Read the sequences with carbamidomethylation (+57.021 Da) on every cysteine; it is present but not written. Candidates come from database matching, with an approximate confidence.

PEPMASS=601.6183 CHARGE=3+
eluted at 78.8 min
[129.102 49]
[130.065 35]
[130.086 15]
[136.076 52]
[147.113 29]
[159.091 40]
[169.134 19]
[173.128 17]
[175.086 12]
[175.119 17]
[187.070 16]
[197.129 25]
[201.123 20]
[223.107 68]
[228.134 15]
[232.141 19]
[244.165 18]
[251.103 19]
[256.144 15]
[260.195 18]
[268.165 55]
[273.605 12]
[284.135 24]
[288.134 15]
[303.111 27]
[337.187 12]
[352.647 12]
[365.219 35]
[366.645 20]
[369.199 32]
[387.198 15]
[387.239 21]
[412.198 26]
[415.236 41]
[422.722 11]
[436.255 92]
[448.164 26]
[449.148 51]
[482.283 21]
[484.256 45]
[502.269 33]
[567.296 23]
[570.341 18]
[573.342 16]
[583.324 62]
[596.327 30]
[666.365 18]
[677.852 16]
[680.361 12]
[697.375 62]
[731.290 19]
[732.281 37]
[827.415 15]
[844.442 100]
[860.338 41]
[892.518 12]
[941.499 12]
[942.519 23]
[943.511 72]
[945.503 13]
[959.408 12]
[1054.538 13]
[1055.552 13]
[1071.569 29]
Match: M[Oxidation]GN[Ammonia-loss]FPWQVFTNIHGR (70%); alternatively none of these (30%)
Labelled peaks: 159.091 is imm W | 175.119 is y(1) | 232.141 is y(2) | 369.199 is y(3) | 412.198 is int. PWQ | 422.722 is y(7)++ | 449.148 is b(4) | 482.283 is y(4) | 596.327 is y(5) | 677.852 is y(11)++ | 697.375 is y(6) | 732.281 is b(6) | 827.415 is y(7)-NH3 | 844.442 is y(7) | 860.338 is b(7) | 943.511 is y(8) | 959.408 is b(8) | 1054.538 is y(9)-NH3 | 1071.569 is y(9)

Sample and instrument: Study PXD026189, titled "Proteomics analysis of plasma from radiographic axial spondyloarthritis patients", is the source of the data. Species sampled: Homo sapiens. For digestion, trypsin was used. For these measurements the instrument was Q Exactive HF.